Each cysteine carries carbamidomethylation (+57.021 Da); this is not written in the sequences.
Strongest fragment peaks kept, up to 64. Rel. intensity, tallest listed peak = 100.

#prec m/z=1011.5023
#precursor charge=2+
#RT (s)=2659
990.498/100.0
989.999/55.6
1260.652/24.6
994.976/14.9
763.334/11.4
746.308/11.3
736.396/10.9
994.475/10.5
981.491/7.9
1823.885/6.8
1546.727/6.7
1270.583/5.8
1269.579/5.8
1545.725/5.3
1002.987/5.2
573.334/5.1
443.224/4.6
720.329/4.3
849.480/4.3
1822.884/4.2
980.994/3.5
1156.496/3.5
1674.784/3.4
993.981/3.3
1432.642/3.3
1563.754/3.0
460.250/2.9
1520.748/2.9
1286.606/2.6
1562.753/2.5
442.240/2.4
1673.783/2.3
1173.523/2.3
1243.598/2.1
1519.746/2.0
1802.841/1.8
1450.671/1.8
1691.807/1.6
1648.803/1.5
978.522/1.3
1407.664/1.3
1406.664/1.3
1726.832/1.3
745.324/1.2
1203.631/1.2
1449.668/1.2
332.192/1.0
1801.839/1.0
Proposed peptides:
1. (carb)-RPSYTNGPQEIYIQQGK: leaning
Measured neutral mass: 2020.990 Da
Ions assigned: 332.192 [y3] | 442.240 [y4-H2O] | 443.224 [y4-NH3] | 460.250 [y4] | 573.334 [y5] | 736.396 [y6] | 745.324 [b6-NH3] | 849.480 [y7] | 978.522 [y8] | 1002.987 [precursor-NH3++] | 1156.496 [b10-NH3] | 1173.523 [b10] | 1203.631 [y10] | 1260.652 [y11] | 1269.579 [b11-NH3] | 1270.583 [b11-NH3 13C] | 1286.606 [b11] | 1432.642 [b12-NH3] | 1449.668 [b12] | 1450.671 [b12 13C] | 1545.725 [b13-NH3] | 1546.727 [b13-NH3 13C] | 1562.753 [b13] | 1563.754 [b13 13C] | 1673.783 [b14-NH3] | 1674.784 [b14-NH3 13C] | 1801.839 [b15-NH3] | 1802.841 [b15-NH3 13C] | 1822.884 [y16] | 1823.885 [y16 13C]

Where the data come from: Peptides were generated by digestion with trypsin. Note that the data were acquired on LTQ Orbitrap with CID fragmentation.